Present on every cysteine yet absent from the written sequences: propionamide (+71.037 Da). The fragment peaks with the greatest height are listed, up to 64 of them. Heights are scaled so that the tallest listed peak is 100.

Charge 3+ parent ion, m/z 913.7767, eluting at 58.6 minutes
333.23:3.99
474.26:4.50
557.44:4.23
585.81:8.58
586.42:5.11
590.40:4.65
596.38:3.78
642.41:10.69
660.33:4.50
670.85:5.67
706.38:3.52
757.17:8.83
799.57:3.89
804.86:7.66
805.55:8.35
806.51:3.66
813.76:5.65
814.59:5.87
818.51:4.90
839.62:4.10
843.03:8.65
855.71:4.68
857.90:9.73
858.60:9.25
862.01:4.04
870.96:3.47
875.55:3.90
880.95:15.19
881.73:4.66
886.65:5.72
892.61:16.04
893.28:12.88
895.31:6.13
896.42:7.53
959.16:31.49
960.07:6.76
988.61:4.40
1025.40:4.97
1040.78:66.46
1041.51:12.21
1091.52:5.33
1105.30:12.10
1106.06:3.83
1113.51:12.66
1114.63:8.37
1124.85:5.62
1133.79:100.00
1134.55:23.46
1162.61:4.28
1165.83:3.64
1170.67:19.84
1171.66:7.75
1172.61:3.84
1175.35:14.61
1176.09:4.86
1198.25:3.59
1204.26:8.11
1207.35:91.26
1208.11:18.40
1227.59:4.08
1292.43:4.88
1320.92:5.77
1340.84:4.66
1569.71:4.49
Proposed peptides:
  VGGIM(ox)GEYSDSDTAGIGPVVLDKEWK 99%
Mods: oxidation on M5; Calculated mass: 2738.3109 Da; Mass error: -1.0 ppm; Intensity explained: 67%
Peaks accounted for: 333.23 is y(2), 474.26 is b(5), 585.81 is y(10)^2+, 590.40 is y(4), 642.41 is y(11)^2+ or b(7)-H2O, 660.33 is b(7), 670.85 is y(12)^2+, 706.38 is y(13)^2+, 757.17 is y(14)^2+, 814.59 is y(15)^2+, 818.51 is y(6), 843.03 is y(23)^3+, 857.90 is y(16)^2+, 880.95 is y(25)^3+, 959.16 is y(18)^2+, 1025.40 is b(10), 1040.78 is y(19)^2+, 1105.30 is y(20)^2+, 1113.51 is y(9), 1114.63 is y(9) 13C, 1133.79 is y(21)^2+, 1170.67 is y(10), 1171.66 is y(10) 13C, 1204.26 is b(24)^2+, 1207.35 is y(22)^2+, 1227.59 is b(12), 1292.43 is y(24)^2+, 1320.92 is y(25)^2+, 1340.84 is y(12), 1569.71 is b(16)

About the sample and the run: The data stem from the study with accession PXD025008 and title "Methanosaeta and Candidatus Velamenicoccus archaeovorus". Sample conditions: run type: fraction series; organism: Methanosaeta and Candidatus Velamenicoccus archaeovorus (enrichment culture); material: cells; medium: methanogenic medium with limonene as carbon source; fraction: gel slice 10. For digestion, trypsin was used. Instrument used: LTQ Orbitrap Velos. Fragmentation used: CID. Fragment masses are of low resolution, good to about 0.5 m/z.